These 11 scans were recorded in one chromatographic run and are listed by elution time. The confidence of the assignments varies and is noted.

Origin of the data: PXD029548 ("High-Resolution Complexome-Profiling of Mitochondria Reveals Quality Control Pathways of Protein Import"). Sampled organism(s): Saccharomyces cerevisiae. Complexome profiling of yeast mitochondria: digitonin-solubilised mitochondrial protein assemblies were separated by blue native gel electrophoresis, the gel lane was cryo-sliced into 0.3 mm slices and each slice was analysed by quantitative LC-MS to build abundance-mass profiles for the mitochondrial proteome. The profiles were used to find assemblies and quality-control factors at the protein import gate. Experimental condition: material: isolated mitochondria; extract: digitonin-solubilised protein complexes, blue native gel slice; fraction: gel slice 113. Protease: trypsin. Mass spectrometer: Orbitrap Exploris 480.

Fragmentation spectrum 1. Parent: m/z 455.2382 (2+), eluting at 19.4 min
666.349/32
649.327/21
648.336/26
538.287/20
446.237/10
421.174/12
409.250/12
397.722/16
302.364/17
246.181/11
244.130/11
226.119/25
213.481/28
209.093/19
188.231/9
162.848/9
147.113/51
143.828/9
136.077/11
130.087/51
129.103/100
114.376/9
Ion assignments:
y(1) +K	147.11
y(2) +V	246.18
y(3) +Y	409.25
y(4) +E	538.29
y(5) +Q	666.35
y(6)^2+ +K	397.72
b(2) +DK	244.13
y(1)-H2O	129.10
y(1)-NH3	130.09
y(5)-H2O	648.34
y(5)-NH3	649.33
b(2)-H2O	226.12
precursor-H2O^2+	446.24
internal QEY	421.17
Imm-Y	136.08
Match: DKQEYVK, secure

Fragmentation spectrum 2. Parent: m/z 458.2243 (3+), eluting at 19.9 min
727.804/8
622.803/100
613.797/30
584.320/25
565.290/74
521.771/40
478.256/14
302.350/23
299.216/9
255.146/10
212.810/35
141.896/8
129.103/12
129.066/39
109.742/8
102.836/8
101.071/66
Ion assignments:
y(5)	584.32
y(8)^2+ +NTR	478.26
y(9)^2+ +S	521.77
y(10)^2+ +S	565.29
y(11)^2+ +D	622.80
b(2) +GA	129.07
y(2)-NH3	255.15
y(11)-H2O^2+	613.80
a(2)	101.07
Match: GADSSNTRPQSPR, probable

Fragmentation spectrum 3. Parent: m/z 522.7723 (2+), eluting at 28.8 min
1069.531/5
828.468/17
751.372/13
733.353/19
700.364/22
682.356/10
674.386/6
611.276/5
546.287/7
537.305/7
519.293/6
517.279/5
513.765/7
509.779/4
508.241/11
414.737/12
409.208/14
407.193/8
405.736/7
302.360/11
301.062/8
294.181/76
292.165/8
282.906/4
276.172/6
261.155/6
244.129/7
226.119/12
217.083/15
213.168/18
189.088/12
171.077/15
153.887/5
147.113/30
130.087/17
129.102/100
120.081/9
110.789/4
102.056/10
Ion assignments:
y(1) +K	147.11
y(2) +F	294.18
y(6)	828.47
y(6)^2+	414.74
b(2) +TD	217.08
b(6)	751.37
y(1)-H2O	129.10
y(1)-NH3	130.09
y(2)-H2O	276.17
y(6)-H2O^2+	405.74
b(6)-H2O	733.35
a(2)	189.09
precursor-H2O^2+	513.77
internal YK	292.17
internal DYK	407.19
Imm-F	120.08
Match: TDDYKKFK, probable

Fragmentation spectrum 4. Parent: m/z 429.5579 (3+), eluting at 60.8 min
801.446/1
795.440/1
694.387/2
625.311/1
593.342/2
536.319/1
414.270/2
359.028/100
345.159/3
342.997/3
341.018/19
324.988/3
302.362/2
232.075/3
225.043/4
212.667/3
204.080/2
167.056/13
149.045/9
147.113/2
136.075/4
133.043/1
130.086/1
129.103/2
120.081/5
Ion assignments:
y(1) +K	147.11
y(4) +FNK	536.32
y(5) +G	593.34
y(6) +T	694.39
y(7) +T	795.44
b(2) +C(cam)A	232.08
b(3) +I	345.16
y(1)-H2O	129.10
y(1)-NH3	130.09
a(1)	133.04
a(2)	204.08
Imm-F	120.08
Match: C(cam)AIFTTGFNKK, probable

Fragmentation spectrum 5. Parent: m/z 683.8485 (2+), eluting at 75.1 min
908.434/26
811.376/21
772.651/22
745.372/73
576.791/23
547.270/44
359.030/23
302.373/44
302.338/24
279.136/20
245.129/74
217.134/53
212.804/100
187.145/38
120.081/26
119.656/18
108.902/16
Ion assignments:
y(5)	547.27
y(7) +PT	745.37
y(8) +Y	908.43
y(10)^2+ +PF	576.79
a(2)	187.15
Imm-F	120.08
Match: TLPFYPTPSESK, probable

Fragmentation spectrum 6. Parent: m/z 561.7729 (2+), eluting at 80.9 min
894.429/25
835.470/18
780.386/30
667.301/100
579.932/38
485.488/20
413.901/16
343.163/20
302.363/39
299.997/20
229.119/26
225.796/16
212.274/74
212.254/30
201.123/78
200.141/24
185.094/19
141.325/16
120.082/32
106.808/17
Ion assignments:
y(5)	667.30
y(6) +I	780.39
y(7) +N	894.43
b(2) +DL	229.12
b(3) +N	343.16
a(2)	201.12
Imm-F	120.08
Match: DLNIFC(cam)ANR, probable

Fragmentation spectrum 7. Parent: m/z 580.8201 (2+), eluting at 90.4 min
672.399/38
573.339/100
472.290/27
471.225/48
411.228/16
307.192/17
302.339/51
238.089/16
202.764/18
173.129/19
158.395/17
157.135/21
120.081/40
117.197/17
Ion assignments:
y(4)	472.29
y(5) +T	573.34
y(6) +V	672.40
b(4)-H2O	471.23
Match: (pyro)-QYLTVTSPLR, probable

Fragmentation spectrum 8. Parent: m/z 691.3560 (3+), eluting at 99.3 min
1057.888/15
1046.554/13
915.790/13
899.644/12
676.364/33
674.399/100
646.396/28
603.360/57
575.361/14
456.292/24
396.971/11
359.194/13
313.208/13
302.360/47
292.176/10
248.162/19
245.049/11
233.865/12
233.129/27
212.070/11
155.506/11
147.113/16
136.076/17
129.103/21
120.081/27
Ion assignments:
y(1) +K	147.11
y(2) +T	248.16
y(5) +WLE	676.36
b(4)	456.29
b(5) +F	603.36
b(6) +A	674.40
y(1)-H2O	129.10
y(3)-H2O	359.19
Imm-F	120.08
Imm-Y	136.08
Match: RSLVFAPYSDM(ox)IWLETK, probable

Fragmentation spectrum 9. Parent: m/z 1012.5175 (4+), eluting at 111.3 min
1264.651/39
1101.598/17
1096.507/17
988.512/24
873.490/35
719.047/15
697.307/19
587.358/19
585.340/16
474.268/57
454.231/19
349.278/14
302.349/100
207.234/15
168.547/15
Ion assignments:
y(4)	474.27
y(5) +L	587.36
y(8) +GTQ	873.49
y(9) +D	988.51
y(10) +I	1101.60
y(11) +Y	1264.65
b(6)	585.34
b(5)-H2O	454.23
Match: LSVDGIPQQDLDVGDEIYVINEVGTIYIDGTQLPTTR, uncertain

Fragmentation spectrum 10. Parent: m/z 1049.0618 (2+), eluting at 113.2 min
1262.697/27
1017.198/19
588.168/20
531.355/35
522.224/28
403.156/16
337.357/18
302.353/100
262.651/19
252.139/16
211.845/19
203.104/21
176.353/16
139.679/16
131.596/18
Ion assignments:
y(5)	531.36
y(12)	1262.70
b(2) +TT	203.10
b(5) +GFD	522.22
Match: TTGFDITVASELM(ox)AILALSK, uncertain

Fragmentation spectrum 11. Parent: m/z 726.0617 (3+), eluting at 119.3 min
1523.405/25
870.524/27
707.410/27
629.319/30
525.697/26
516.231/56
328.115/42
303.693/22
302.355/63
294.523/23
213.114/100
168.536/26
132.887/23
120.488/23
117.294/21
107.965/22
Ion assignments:
y(7)	707.41
b(5)	516.23
b(6) +I	629.32
b(3)-H2O	328.12
Match: (ac)-SESVAIIGAGLVGC(cam)LAALAFSK, uncertain